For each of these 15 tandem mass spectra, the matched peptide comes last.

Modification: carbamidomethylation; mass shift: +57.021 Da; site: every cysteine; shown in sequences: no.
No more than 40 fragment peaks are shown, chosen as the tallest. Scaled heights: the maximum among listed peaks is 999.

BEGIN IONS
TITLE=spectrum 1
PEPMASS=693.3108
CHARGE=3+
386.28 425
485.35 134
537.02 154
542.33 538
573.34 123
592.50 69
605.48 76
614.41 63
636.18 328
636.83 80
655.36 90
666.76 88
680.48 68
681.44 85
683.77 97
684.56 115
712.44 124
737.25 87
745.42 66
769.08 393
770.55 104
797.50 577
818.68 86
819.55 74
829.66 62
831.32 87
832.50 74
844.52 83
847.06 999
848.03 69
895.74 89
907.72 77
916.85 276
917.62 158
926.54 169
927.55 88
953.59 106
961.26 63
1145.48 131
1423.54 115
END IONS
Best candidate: YYDEM[Oxidation]NELAYDLGVPNR
Est. probability: 99%
Chemical formula: C91H132N22O32S
Theoretical neutral mass: 2076.9099 Da
Precursor error: +0.3 ppm
Matched intensity: 61%
Observed mass: 2076.911 Da
Fragment annotation:
386.28  y3
485.35  y4
542.33  y5
655.36  y6
770.55  y7
818.68  y14++
961.26  b7
1145.48  b9
573.34  b9++
1423.54  b11
712.44  b11++
769.08  b12++
797.50  b13++
847.06  b14++
895.74  b15++
745.42  y13-H2O++

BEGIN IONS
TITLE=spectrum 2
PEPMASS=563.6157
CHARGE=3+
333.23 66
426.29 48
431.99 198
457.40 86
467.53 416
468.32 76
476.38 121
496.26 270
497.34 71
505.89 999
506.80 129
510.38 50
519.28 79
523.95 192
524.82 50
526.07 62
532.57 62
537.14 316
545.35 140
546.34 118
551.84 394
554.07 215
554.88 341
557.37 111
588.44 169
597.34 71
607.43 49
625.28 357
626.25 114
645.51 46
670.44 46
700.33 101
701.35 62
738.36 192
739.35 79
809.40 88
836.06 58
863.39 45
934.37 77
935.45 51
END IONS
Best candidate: QGTIHSQQAIEYGTR
Est. probability: 99%
Chemical formula: C71H113N23O25
Theoretical neutral mass: 1687.8278 Da
Precursor error: -1.5 ppm
Matched intensity: 40%
Observed mass: 1687.825 Da
Fragment annotation:
333.23  y3
496.26  y4
625.28  y5
738.36  y6
809.40  y7
645.51  y11++
537.14  b5
476.38  b9++
597.34  b11++
519.28  b5-H2O
863.39  b8-NH3
431.99  b8-H2O++
523.95  b10-H2O++
588.44  b11-H2O++
497.34  y4 13C
626.25  y5 13C
739.35  y6 13C

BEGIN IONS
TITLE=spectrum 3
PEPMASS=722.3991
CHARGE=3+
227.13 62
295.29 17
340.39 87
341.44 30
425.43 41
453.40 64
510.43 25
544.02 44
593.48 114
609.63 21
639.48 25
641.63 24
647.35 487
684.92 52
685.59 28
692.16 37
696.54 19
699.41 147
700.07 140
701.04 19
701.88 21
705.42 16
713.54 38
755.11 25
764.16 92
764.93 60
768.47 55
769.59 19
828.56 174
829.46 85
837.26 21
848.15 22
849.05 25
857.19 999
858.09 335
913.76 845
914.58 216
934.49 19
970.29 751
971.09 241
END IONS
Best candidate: ILIIGEEPDVPYERPPLSK
Est. probability: 90%
Chemical formula: C100H161N23O30
Theoretical neutral mass: 2164.1780 Da
Precursor error: -1.2 ppm
Matched intensity: 75%
Observed mass: 2164.175 Da
Fragment annotation:
544.02  y9++
593.48  y10++
699.41  y12++
764.16  y13++
828.56  y14++
857.19  y15++
913.76  y16++
609.63  y16+++
970.29  y17++
647.35  y17+++
684.92  y18+++
227.13  b2
340.39  b3
453.40  b4
510.43  b5
639.48  b6
768.47  b7
755.11  y13-H2O++
425.43  a4
769.59  b7 13C

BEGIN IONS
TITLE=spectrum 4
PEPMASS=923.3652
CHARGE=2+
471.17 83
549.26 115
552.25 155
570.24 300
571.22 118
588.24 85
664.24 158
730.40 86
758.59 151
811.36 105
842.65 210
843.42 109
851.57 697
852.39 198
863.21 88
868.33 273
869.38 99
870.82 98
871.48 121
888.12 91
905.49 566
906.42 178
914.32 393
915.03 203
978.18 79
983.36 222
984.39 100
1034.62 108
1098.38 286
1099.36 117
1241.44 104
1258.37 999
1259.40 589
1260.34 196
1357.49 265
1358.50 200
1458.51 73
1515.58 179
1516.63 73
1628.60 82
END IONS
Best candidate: GSWGTVCDDGFDESDAK
Est. probability: 99%
Chemical formula: C76H108N20O32S
Theoretical neutral mass: 1844.7159 Da
Precursor error: -0.0 ppm
Matched intensity: 72%
Observed mass: 1844.716 Da
Fragment annotation:
549.26  y5
664.24  y6
811.36  y7
868.33  y8
983.36  y9
1098.38  y10
1258.37  y11
1357.49  y12
1458.51  y13
1515.58  y14
758.59  y14++
851.57  y15++
588.24  b6
863.21  b8
978.18  b9
1628.60  b15
1241.44  y11-NH3
471.17  b5-H2O
570.24  b6-H2O
914.32  prec-H2O++
571.22  b6-H2O 13C
869.38  y8 13C
984.39  y9 13C
1099.36  y10 13C
1259.40  y11 13C
1358.50  y12 13C
1516.63  y14 13C

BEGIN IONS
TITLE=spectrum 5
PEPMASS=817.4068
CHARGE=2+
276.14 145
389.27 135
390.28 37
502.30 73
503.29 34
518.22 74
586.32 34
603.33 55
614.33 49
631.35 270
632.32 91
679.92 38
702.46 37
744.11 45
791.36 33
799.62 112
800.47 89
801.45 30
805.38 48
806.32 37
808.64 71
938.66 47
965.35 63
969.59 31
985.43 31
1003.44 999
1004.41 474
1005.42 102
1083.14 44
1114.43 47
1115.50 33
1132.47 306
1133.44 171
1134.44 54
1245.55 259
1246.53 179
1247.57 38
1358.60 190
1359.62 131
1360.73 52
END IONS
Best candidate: FQILEPTDEDWLK
Est. probability: 99%
Chemical formula: C76H112N16O24
Theoretical neutral mass: 1632.8035 Da
Precursor error: -2.7 ppm
Matched intensity: 80%
Observed mass: 1632.799 Da
Fragment annotation:
805.38  y6
1003.44  y8
1132.47  y9
1245.55  y10
1358.60  y11
679.92  y11++
744.11  y12++
276.14  b2
389.27  b3
502.30  b4
631.35  b5
985.43  y8-H2O
1114.43  y9-H2O
614.33  b5-NH3
603.33  a5
808.64  prec-H2O++
390.28  b3 13C
632.32  b5 13C
1004.41  y8 13C
1133.44  y9 13C
1246.53  y10 13C
1359.62  y11 13C

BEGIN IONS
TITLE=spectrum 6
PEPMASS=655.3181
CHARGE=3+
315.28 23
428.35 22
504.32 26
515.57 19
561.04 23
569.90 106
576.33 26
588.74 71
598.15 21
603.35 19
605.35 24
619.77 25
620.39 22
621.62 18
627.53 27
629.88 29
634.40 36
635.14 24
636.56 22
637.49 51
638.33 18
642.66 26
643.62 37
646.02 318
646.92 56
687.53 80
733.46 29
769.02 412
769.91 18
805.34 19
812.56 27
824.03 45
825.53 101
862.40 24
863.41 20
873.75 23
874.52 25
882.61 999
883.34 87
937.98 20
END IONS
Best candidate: TVNIYDQTYVDEYKGR
Est. probability: 90%
Chemical formula: C87H130N22O30
Theoretical neutral mass: 1962.9323 Da
Precursor error: +0.1 ppm
Matched intensity: 56%
Observed mass: 1962.932 Da
Fragment annotation:
629.88  y10++
687.53  y11++
769.02  y12++
825.53  y13++
882.61  y14++
315.28  b3
428.35  b4
634.40  y5-H2O

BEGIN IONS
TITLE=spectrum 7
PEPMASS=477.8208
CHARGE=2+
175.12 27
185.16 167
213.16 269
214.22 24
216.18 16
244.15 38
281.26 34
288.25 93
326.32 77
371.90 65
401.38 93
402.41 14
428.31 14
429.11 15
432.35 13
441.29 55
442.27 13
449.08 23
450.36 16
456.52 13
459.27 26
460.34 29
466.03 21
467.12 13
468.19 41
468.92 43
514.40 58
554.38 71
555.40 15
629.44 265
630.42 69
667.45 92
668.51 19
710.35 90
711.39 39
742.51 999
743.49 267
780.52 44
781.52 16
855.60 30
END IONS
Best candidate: VLIDILIR
Est. probability: 99%
Chemical formula: C45H83N11O11
Theoretical neutral mass: 953.6274 Da
Precursor error: -0.3 ppm
Matched intensity: 86%
Observed mass: 953.627 Da
Fragment annotation:
175.12  y1
288.25  y2
401.38  y3
514.40  y4
629.44  y5
742.51  y6
371.90  y6++
855.60  y7
213.16  b2
326.32  b3
441.29  b4
554.38  b5
667.45  b6
780.52  b7
185.16  a2
468.92  prec-H2O++
402.41  y3 13C
442.27  b4 13C
555.40  b5 13C
630.42  y5 13C
668.51  b6 13C
743.49  y6 13C
781.52  b7 13C

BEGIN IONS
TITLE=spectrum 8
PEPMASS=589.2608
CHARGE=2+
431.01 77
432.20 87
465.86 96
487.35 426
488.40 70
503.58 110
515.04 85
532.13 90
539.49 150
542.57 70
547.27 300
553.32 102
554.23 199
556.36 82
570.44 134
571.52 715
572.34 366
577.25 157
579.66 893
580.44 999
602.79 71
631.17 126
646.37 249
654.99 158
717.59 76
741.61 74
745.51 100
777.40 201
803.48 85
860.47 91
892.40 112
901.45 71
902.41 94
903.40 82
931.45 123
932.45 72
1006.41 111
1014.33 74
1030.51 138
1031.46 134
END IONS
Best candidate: GNNDMVDDAVK
Est. probability: 99%
Chemical formula: C46H76N14O20S
Theoretical neutral mass: 1176.5081 Da
Precursor error: -0.9 ppm
Matched intensity: 32%
Observed mass: 1176.507 Da
Fragment annotation:
432.20  y4
547.27  y5
646.37  y6
777.40  y7
892.40  y8
1006.41  y9
532.13  b5
631.17  b6
1014.33  b10-NH3
580.44  prec-H2O++

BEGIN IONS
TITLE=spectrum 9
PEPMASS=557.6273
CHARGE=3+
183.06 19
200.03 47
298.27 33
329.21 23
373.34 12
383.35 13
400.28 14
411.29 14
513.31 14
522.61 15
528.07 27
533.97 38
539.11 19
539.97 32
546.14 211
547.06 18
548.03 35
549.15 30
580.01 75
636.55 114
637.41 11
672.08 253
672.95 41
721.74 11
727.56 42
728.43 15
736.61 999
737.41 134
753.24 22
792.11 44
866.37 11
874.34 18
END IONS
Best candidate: AQEAINNSIGKPDSVK
Est. probability: 90%
Chemical formula: C70H119N21O26
Theoretical neutral mass: 1669.8635 Da
Precursor error: -2.1 ppm
Matched intensity: 66%
Observed mass: 1669.860 Da
Fragment annotation:
580.01  y11++
636.55  y12++
672.08  y13++
736.61  y14++
533.97  y15+++
200.03  b2
329.21  b3
727.56  y14-H2O++

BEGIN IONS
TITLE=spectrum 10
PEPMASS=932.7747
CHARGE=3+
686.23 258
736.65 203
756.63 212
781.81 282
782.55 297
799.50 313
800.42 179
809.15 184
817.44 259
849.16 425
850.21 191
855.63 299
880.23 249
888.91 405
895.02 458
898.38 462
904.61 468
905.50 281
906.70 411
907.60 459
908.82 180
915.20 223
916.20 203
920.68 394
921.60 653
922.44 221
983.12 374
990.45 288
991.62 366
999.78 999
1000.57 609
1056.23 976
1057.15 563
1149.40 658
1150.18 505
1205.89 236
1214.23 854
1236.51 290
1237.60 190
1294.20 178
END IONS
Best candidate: DPGTEWIWDWSSRPEANPPLEWK
Est. probability: 90%
Chemical formula: C130H178N32O38
Theoretical neutral mass: 2795.2980 Da
Precursor error: +1.5 ppm
Matched intensity: 31%
Observed mass: 2795.302 Da
Fragment annotation:
849.16  y14++
906.70  y15++
999.78  y16++
1056.23  y17++
1149.40  y18++
686.23  b6
799.50  b7
809.15  b13++
990.45  y16-H2O++
800.42  b7 13C

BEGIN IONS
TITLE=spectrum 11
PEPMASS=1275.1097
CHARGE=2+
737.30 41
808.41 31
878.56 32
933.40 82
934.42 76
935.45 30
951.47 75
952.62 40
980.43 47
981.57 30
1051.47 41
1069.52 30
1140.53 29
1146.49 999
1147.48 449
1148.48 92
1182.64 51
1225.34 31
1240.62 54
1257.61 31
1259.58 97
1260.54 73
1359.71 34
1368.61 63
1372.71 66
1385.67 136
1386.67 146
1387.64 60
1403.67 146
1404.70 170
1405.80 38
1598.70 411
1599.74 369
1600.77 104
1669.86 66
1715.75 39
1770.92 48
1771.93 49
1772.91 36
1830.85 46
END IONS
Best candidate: LSNMFWTAPELIPGCNTLDDVR
Est. probability: 90%
Chemical formula: C112H173N29O35S2
Theoretical neutral mass: 2548.2090 Da
Precursor error: -1.6 ppm
Matched intensity: 74%
Protein match: Guanylate cyclase (A0A8W8KCE0)
Observed mass: 2548.205 Da
Fragment annotation:
1146.49  y10
1259.58  y11
1372.71  y12
1598.70  y14
1669.86  y15
1770.92  y16
951.47  b8
1403.67  b12
933.40  b8-H2O
1385.67  b12-H2O
1386.67  b12-NH3
952.62  b8 13C
1147.48  y10 13C
1260.54  y11 13C
1387.64  b12-NH3 13C
1599.74  y14 13C
1771.93  y16 13C

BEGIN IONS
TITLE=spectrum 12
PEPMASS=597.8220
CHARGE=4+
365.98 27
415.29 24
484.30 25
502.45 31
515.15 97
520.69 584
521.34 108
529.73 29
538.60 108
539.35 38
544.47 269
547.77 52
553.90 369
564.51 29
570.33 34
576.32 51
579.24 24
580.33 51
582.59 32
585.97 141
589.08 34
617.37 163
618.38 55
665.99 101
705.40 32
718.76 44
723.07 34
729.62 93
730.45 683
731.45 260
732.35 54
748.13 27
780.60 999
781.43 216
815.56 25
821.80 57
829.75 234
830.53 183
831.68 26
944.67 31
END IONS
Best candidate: TKITEELKNICNDVLDLLEK
Est. probability: 99%
Chemical formula: C103H178N26O36S
Theoretical neutral mass: 2387.2618 Da
Precursor error: -1.2 ppm
Matched intensity: 68%
Protein match: 14-3-3 protein zeta (CGI_10014966, K1P9N7)
Observed mass: 2387.259 Da
Fragment annotation:
502.45  y4
617.37  y5
730.45  y6
415.29  y7++
815.56  b7
585.97  b10++
665.99  b11++
723.07  b12++
780.60  b13++
520.69  b13+++
553.90  b14+++
484.30  y4-H2O
829.75  y7 or b14++
618.38  y5 13C
731.45  y6 13C

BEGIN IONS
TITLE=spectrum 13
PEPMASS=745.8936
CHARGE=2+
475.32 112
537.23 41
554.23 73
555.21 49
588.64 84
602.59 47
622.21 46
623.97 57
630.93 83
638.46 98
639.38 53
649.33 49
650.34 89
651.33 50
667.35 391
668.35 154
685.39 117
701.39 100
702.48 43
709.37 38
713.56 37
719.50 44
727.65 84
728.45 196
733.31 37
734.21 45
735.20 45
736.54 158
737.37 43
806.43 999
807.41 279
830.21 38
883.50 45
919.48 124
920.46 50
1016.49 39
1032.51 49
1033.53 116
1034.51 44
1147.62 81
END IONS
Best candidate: ETINNLPAYSQLK
Est. probability: 99%
Chemical formula: C66H107N17O22
Theoretical neutral mass: 1489.7777 Da
Precursor error: -3.4 ppm
Matched intensity: 62%
Observed mass: 1489.773 Da
Fragment annotation:
475.32  y4
638.46  y5
709.37  y6
806.43  y7
919.48  y8
1033.53  y9
1147.62  y10
630.93  y11++
685.39  b6
1016.49  b9
554.23  b5-H2O
667.35  b6-H2O
639.38  y5 13C
807.41  y7 13C
920.46  y8 13C
1034.51  y9 13C

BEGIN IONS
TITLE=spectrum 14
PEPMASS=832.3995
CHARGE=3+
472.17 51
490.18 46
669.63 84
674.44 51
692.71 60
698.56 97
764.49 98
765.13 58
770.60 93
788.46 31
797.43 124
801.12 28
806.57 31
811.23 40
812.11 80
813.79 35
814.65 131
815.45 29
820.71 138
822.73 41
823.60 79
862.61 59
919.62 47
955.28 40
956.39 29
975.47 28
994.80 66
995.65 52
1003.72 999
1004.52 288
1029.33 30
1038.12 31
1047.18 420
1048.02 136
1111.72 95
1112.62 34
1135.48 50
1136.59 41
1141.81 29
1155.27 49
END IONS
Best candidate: DASESPANTPFSLSSDDGIVTTKR
Est. probability: 90%
Chemical formula: C104H167N29O42
Theoretical neutral mass: 2494.1823 Da
Precursor error: -2.3 ppm
Matched intensity: 57%
Observed mass: 2494.177 Da
Fragment annotation:
812.11  y15++
862.61  y16++
919.62  y17++
955.28  y18++
1003.72  y19++
669.63  y19+++
1047.18  y20++
698.56  y20+++
1111.72  y21++
1155.27  y22++
770.60  y22+++
490.18  b5
764.49  y22-H2O+++
472.17  b5-H2O

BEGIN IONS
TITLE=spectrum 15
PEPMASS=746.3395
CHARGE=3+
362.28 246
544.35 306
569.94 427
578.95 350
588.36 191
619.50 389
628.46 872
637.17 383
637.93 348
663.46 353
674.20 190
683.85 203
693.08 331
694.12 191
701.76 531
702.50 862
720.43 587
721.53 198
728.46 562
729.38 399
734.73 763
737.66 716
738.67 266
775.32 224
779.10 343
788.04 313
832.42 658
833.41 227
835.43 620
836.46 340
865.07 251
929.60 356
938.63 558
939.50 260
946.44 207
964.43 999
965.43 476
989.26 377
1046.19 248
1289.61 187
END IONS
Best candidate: NRPNSQTSDSSVEDGPGFTNK
Est. probability: 99%
Chemical formula: C90H141N29O38
Theoretical neutral mass: 2235.9992 Da
Precursor error: -1.1 ppm
Matched intensity: 43%
Observed mass: 2235.997 Da
Fragment annotation:
362.28  y3
663.46  y6
720.43  y7
835.43  y8
964.43  y9
619.50  y12++
544.35  b10++
637.17  b12++
701.76  b13++
788.04  b15++
865.07  b17++
938.63  b18++
989.26  b19++
1046.19  b20++
946.44  y9-H2O
721.53  y7 13C
965.43  y9 13C

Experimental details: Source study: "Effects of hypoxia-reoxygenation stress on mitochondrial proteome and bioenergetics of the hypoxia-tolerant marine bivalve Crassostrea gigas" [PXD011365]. Species of origin: Magallana gigas. Digestion was done with trypsin. Low-resolution MS/MS; allow 0.5 m/z on fragment masses.